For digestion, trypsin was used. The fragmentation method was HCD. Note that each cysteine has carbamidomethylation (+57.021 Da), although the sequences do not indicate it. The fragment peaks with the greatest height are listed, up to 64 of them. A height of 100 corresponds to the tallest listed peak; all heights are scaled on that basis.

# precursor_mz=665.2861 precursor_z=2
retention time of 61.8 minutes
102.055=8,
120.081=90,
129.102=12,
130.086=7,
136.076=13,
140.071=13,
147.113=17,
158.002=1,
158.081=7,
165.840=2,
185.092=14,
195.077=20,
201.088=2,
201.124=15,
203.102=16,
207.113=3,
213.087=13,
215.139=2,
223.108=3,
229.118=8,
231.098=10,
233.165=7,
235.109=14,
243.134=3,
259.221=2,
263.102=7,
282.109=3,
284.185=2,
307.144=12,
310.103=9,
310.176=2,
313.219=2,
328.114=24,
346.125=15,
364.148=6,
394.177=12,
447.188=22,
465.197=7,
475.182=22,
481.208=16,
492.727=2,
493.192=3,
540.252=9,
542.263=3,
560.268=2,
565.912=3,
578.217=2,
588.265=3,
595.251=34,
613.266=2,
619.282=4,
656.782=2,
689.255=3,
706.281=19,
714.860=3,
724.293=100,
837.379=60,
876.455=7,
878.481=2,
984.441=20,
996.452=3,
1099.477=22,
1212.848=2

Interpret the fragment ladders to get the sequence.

The precursor m/z of 665.2861 at charge 2+ translates to a neutral mass of 1328.558 Da.

y series, read from the C-terminus, beginning at water plus a proton (19.018):
y1 147.113: +128.095 = K
y2 307.144: +160.031 = C(+57.02)
y3 394.177: +87.033 = S
y4 481.208: +87.031 = S
y5 595.251: +114.043 = N
y6 724.293: +129.042 = E
y7 837.379: +113.086 = L/I
y8 984.441: +147.062 = F
y9 1099.477: +115.036 = D
From the final y ion to the full peptide (MH+): 230.09 = a gap that fits E + T (order open)

Starting from a proton (1.007), the b series reads from the N-terminus:
b2 231.098: +230.091 = a gap that fits E + T, or M + V (order open)
b3 346.125: +115.027 = D
b4 493.192: +147.067 = F

Together the steps give [230.091]DFLENSSCK, with each open stretch written as its mass. Each L may be isoleucine.

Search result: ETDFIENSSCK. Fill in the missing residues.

230.091 = ET (calculated 230.090)
Whole peptide: calculated 1328.555 Da, measured 1328.558.

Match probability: 99%
Peak annotations: {"y1": 147.11, "y2": 307.14, "y3": 394.18, "y4": 481.21, "y5": 595.25, "y6": 724.29, "y7": 837.38, "y8": 984.44, "y8^2+": 492.73, "y9": 1099.48, "b2": 231.10, "b3": 346.13, "b4": 493.19, "y1-18": 129.10, "y1-17": 130.09, "y6-18": 706.28, "b2-18": 213.09, "b3-18": 328.11, "b4-18": 475.18, "b5-18": 588.27, "a1": 102.06, "a2": 203.10, "a4": 465.20, "internal IE-28": 215.14, "internal DF-28": 235.11, "internal IE": 243.13, "internal DF": 263.10, "internal TDF": 364.15, "Imm-F": 120.08}